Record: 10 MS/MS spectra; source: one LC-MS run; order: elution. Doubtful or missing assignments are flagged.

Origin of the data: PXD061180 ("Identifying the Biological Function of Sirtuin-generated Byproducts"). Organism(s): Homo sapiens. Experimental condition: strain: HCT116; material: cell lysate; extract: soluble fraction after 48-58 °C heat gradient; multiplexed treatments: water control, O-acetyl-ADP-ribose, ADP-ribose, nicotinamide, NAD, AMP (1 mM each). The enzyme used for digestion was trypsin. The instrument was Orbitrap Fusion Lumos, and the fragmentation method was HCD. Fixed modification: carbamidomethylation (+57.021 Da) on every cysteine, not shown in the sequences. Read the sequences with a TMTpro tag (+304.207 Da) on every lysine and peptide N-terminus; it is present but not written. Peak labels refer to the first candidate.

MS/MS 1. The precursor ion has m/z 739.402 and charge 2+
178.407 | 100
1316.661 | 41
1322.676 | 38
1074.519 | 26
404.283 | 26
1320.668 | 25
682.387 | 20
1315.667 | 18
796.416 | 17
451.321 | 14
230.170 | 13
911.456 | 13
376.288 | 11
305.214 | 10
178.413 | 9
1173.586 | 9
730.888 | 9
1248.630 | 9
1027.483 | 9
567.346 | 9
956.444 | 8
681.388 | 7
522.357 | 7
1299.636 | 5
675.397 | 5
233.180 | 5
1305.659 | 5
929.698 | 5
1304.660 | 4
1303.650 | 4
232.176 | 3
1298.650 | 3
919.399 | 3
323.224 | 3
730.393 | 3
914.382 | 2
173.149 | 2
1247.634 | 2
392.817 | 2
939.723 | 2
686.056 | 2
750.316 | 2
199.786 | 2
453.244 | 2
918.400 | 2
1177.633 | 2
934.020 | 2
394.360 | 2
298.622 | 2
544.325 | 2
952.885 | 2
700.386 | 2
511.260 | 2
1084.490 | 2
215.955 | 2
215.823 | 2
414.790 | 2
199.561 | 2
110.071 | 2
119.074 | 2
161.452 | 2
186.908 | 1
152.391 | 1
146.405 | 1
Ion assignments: 305.214 = tag ion; 376.288 = a1; 404.283 = b1; 451.321 = y1; 522.357 = y2; 567.346 = b2; 681.388 = b3; 682.387 = y3; 730.393 = prec-18^2; 730.888 = prec-17^2; 796.416 = b4; 911.456 = y5; 956.444 = b5; 1027.483 = b6; 1074.519 = y6
Top hit: VYNDCAK
Assignment confidence: very high
Other contenders: -
Formula: C52[13C]14H106N12[15N]4O19S
Share of listed intensity explained: 34%
Species: Homo sapiens
Specificity: one end was not made by the enzyme

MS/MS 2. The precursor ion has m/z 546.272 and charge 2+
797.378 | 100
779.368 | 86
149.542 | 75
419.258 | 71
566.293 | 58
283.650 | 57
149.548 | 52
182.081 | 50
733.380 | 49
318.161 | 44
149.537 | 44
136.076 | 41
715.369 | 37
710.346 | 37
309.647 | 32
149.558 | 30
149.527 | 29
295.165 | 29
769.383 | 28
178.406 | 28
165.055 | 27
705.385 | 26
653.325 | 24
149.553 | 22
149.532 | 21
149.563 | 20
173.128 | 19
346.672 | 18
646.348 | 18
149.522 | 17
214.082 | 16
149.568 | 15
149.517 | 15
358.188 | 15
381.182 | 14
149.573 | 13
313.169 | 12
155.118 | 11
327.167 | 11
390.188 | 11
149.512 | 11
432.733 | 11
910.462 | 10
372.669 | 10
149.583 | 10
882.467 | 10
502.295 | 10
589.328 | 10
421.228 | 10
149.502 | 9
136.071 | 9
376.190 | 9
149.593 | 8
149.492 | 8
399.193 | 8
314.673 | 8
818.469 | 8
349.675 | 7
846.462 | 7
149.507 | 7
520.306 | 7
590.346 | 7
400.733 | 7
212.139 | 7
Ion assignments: 136.076 = immonium Y; 182.081 = y1; 295.165 = y2; 419.258 = b1; 502.295 = b2-64; 566.293 = b2; 589.328 = b3-64; 646.348 = b4-64; 653.325 = b3; 710.346 = b4; 733.380 = b5-64; 769.383 = a5; 779.368 = b5-18; 797.378 = b5; 846.462 = b6-64; 882.467 = a6; 910.462 = b6
Top hit: NM(ox)SGSLY
Assignment confidence: very high
Other contenders: -
Formula: C40[13C]7H75N9[15N]2O16S
Share of listed intensity explained: 42%
Species: Homo sapiens
Specificity: one end was not made by the enzyme

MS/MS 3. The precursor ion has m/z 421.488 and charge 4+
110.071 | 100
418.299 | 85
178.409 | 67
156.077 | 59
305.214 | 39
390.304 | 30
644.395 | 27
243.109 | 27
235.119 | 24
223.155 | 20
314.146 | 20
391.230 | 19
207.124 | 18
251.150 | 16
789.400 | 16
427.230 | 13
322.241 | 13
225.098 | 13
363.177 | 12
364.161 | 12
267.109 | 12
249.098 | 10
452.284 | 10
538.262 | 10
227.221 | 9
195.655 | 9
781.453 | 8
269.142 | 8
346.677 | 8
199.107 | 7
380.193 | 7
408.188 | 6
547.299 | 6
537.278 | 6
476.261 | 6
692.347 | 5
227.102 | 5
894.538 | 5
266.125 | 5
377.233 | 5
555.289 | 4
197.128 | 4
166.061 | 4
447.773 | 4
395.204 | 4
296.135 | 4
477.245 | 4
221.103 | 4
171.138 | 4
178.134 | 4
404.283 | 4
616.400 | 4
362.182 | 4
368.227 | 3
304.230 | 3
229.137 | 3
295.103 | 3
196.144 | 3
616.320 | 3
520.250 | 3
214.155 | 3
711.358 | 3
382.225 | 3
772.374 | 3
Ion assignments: 110.071 = immonium H; 156.077 = y1; 199.107 = internal PE-28; 207.124 = internal PH-28; 223.155 = internal HL-28; 225.098 = y2-18; 227.102 = internal PE; 235.119 = internal PH; 243.109 = y2; 249.098 = internal EH-18; 251.150 = internal HL; 266.125 = internal HQ; 267.109 = internal EH; 269.142 = y5-18^2; 296.135 = y3-18; 305.214 = tag ion; 314.146 = y3; 346.677 = y6^2; 362.182 = internal EHL-18; 363.177 = internal PHQ; 364.161 = internal PEH; 380.193 = internal EHL; 382.225 = b4-18^2; 390.304 = a1; 391.230 = b4^2; 395.204 = y7^2; 418.299 = b1; 427.230 = y4; 447.773 = b5^2; 476.261 = internal LPHQ; 477.245 = internal PEHL; 537.278 = y5-18; 538.262 = y5-17; 547.299 = internal PHQIA; 555.289 = y5; 616.400 = a3; 644.395 = b3; 692.347 = y6; 711.358 = internal PEHLPH; 772.374 = y7-17; 781.453 = b4; 789.400 = y7; 894.538 = b5
Top hit: IPEHLPHQIASH
Assignment confidence: very high
Other contenders: -
Formula: C70[13C]7H120N20[15N]2O20
Share of listed intensity explained: 81%
Species: Homo sapiens
Specificity: one end was not made by the enzyme

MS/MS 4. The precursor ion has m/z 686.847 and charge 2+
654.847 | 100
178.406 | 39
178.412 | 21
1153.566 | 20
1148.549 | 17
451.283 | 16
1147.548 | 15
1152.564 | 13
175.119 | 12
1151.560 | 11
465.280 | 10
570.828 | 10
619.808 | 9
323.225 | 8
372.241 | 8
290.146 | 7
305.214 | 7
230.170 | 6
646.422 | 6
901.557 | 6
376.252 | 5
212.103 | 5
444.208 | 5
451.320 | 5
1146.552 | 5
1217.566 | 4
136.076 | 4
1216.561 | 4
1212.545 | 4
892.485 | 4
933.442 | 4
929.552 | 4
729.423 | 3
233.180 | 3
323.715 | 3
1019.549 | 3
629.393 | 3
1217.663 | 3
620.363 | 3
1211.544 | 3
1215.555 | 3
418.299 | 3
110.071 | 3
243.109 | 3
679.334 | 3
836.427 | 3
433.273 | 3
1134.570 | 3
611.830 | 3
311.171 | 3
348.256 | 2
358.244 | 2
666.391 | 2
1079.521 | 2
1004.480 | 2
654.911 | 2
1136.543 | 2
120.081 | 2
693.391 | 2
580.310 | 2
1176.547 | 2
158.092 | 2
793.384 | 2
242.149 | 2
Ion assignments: 120.081 = immonium F; 158.092 = y1-17; 175.119 = y1; 290.146 = y2; 305.214 = tag ion; 348.256 = a1; 376.252 = b1; 433.273 = b2; 580.310 = b3; 629.393 = b4-64; 654.847 = prec-64^2; 693.391 = b4; 793.384 = y7; 933.442 = y9-64; 1019.549 = b8-64; 1134.570 = b9-64
Top hit: AGM(ox)LFGGEDR
Assignment confidence: moderate
Other contenders: -

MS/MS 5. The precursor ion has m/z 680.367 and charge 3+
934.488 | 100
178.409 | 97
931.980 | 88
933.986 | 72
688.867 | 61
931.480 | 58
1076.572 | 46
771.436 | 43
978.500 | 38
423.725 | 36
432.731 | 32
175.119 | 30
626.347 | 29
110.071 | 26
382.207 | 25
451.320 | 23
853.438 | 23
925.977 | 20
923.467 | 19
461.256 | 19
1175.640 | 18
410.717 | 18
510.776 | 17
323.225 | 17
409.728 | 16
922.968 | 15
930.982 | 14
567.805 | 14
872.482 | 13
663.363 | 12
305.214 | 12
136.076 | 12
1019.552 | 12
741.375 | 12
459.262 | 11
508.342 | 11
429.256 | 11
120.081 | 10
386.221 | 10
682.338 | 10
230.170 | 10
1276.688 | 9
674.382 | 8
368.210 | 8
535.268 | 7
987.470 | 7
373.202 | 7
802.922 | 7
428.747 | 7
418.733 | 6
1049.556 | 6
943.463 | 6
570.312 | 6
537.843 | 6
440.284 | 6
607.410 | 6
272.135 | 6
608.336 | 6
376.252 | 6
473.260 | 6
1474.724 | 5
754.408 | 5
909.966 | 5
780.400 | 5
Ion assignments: 110.071 = immonium H; 120.081 = immonium F; 136.076 = immonium Y; 175.119 = y1; 305.214 = tag ion; 373.202 = b4-18^2; 382.207 = b4^2; 386.221 = y7^2; 423.725 = b5-18^2; 432.731 = b5^2; 440.284 = a1; 473.260 = b6-18^2; 510.776 = b7^2; 608.336 = b3-18; 626.347 = b3; 674.382 = y6; 754.408 = y7-17; 771.436 = y7; 872.482 = y8; 1019.552 = y9; 1076.572 = y10; 1175.640 = y11; 1276.688 = y12
Top hit: YASHTVGFTPPTSLTR
Assignment confidence: very high
Other contenders: -
Formula: C86[13C]7H144N22[15N]2O27
Share of listed intensity explained: 32%
Species: Homo sapiens
Specificity: one end was not made by the enzyme

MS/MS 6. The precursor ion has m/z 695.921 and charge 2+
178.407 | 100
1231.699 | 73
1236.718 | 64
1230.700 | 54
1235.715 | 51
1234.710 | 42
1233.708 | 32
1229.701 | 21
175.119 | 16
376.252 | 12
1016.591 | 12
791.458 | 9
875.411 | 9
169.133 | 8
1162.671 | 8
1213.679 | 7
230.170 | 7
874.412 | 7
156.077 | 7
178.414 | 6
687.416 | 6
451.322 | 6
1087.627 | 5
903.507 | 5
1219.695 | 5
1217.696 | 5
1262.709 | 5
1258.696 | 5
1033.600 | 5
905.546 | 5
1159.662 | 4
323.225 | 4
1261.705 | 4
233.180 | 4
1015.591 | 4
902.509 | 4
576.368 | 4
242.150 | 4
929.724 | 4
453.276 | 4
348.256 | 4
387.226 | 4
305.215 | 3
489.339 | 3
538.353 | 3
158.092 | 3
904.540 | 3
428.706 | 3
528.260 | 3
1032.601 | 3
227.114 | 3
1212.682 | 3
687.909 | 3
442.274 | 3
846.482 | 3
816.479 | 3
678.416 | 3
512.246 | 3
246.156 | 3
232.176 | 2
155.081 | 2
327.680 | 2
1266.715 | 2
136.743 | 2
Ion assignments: 158.092 = y1-17; 175.119 = y1; 246.156 = y2; 305.215 = tag ion; 348.256 = a1; 376.252 = b1; 489.339 = b2; 576.368 = b3; 791.458 = b5; 902.509 = y8; 904.540 = b6; 1015.591 = y9; 1032.601 = b7
Top hit: ALSTNLQLAR
Assignment confidence: high
Other contenders: -
Formula: C54[13C]7H108N16[15N]2O18
Share of listed intensity explained: 10%
Species: Homo sapiens
Specificity: one end was not made by the enzyme

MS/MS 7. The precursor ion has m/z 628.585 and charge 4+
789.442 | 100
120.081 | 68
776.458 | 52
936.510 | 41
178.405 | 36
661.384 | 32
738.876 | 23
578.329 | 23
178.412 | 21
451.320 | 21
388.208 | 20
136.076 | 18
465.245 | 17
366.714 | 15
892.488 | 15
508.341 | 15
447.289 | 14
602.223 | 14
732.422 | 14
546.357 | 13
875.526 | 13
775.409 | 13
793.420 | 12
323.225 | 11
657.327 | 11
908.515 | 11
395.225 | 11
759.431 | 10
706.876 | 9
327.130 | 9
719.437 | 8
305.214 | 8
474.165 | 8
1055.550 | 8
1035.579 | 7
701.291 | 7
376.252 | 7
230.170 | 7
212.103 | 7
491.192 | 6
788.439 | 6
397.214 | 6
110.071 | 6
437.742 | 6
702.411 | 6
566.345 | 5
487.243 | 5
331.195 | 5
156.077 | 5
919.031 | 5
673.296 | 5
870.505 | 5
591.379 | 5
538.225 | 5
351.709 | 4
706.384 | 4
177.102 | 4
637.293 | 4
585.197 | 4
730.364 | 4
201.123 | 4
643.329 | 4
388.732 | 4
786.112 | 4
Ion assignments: 120.081 = immonium F; 212.103 = internal PN; 305.214 = tag ion; 327.130 = internal PND; 351.709 = y4-17^2; 376.252 = b1; 388.732 = y5^2; 447.289 = b2; 451.320 = y1; 474.165 = internal PNDM(ox); 508.341 = y2; 546.357 = b3; 591.379 = y3; 602.223 = internal PNDM(ox)Q; 661.384 = b4; 701.291 = internal PNDM(ox)QV; 702.411 = y4-17; 706.876 = y11-64^2; 719.437 = y4; 730.364 = y11-17^2; 732.422 = b5; 738.876 = y11^2; 759.431 = y5-17; 776.458 = y5; 789.442 = b6; 875.526 = y6; 908.515 = a7; 936.510 = b7; 1035.579 = b8
Top hit: AAVDAGFVPNDM(ox)QVGQT(-h2o)GK
Assignment confidence: high
Other contenders: -
Formula: C97[13C]14H177N25[15N]4O34S
Share of listed intensity explained: 61%
Species: Homo sapiens

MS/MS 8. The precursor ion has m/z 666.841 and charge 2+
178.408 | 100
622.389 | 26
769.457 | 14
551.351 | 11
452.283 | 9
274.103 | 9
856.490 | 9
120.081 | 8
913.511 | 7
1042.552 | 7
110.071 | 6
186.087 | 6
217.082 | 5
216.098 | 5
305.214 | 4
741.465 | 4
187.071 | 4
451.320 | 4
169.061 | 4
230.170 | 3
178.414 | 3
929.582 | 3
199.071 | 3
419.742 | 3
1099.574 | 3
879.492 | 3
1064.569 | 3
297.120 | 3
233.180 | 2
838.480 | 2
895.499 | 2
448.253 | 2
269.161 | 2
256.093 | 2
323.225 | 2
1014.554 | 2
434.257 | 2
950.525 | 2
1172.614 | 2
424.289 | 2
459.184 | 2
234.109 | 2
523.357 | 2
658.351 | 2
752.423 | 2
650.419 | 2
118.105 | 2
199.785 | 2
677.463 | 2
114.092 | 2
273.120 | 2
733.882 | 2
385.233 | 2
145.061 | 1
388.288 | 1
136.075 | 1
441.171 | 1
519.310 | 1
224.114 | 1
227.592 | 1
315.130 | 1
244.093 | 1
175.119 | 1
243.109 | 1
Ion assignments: 120.081 = immonium F; 216.098 = y2-18; 217.082 = y2-17; 234.109 = y2; 244.093 = internal GEG; 273.120 = y3-18; 274.103 = y3-17; 297.120 = internal EGQ-18; 305.214 = tag ion; 315.130 = internal EGQ; 424.289 = a1; 452.283 = b1; 459.184 = y5-18; 523.357 = a2; 551.351 = b2; 622.389 = b3; 741.465 = a4; 769.457 = b4; 838.480 = b5-18; 856.490 = b5; 895.499 = b6-18; 913.511 = b6; 1014.554 = a7; 1042.552 = b7; 1099.574 = b8
Top hit: FVAFSGEGQS
Assignment confidence: very high
Other contenders: -
Formula: C54[13C]7H90N12[15N]2O19
Share of listed intensity explained: 43%
Species: Homo sapiens
Specificity: one end was not made by the enzyme

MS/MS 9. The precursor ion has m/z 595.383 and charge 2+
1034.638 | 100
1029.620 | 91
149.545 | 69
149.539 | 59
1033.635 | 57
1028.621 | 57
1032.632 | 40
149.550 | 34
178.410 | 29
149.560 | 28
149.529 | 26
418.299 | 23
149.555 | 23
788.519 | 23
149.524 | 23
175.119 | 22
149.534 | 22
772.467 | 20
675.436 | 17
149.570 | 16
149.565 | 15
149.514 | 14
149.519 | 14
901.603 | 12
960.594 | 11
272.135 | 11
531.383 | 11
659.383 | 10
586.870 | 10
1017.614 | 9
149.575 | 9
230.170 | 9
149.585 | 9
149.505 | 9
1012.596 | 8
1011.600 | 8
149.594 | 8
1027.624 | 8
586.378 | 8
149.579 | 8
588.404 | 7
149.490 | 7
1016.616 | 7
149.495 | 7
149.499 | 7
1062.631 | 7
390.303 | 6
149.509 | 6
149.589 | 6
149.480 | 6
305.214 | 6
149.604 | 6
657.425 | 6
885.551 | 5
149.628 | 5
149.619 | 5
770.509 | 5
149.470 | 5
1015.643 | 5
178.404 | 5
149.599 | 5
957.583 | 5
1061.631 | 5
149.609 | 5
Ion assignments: 175.119 = y1; 272.135 = y2-17; 305.214 = tag ion; 390.303 = a1; 418.299 = b1; 531.383 = b2; 586.378 = prec-18^2; 586.870 = prec-17^2; 588.404 = b3; 657.425 = b4-18; 659.383 = y6; 675.436 = b4; 770.509 = b5-18; 772.467 = y7; 788.519 = b5; 901.603 = b6; 1015.643 = b7
Top hit: LLGSLLNR
Assignment confidence: very high
Other contenders: -
Formula: C47[13C]7H97N13[15N]2O14
Share of listed intensity explained: 18%
Species: Homo sapiens
Specificity: one end was not made by the enzyme

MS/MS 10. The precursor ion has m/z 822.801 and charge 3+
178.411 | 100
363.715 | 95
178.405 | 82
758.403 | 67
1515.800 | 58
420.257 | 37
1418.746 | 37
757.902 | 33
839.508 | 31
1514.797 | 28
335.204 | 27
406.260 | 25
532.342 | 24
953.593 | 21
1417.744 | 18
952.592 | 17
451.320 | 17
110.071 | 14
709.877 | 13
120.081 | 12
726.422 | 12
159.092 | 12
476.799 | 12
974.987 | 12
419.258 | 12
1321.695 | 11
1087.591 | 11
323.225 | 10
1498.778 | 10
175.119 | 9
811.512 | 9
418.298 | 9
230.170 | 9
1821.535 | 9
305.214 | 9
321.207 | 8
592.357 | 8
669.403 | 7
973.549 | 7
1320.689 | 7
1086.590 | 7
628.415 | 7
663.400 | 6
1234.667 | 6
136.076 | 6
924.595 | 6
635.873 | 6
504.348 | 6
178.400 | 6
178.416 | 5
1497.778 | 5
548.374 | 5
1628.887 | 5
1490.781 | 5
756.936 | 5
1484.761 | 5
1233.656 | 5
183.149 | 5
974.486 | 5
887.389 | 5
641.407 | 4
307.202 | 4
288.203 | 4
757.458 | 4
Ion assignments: 110.071 = immonium H; 120.081 = immonium F; 175.119 = y1; 288.203 = y2; 305.214 = tag ion; 335.204 = b3^2; 363.715 = b4^2; 419.258 = b1; 420.257 = b5^2; 476.799 = b6^2; 504.348 = a2; 532.342 = b2; 628.415 = y5; 641.407 = a3; 669.403 = b3; 726.422 = b4; 757.458 = y6; 757.902 = y13^2; 811.512 = a5; 839.508 = b5; 924.595 = a6; 952.592 = b6; 953.593 = b6 isotope; 1086.590 = y9; 1233.656 = y10; 1234.667 = y10 isotope; 1320.689 = y11; 1321.695 = y11 isotope; 1417.744 = y12; 1497.778 = y13-17; 1514.797 = y13
Top hit: NIHGLLPPSFNSQEIQVLR
Assignment confidence: very high
Other contenders: -
Formula: C105[13C]7H181N29[15N]2O31
Share of listed intensity explained: 46%
Species: Homo sapiens
Specificity: one end was not made by the enzyme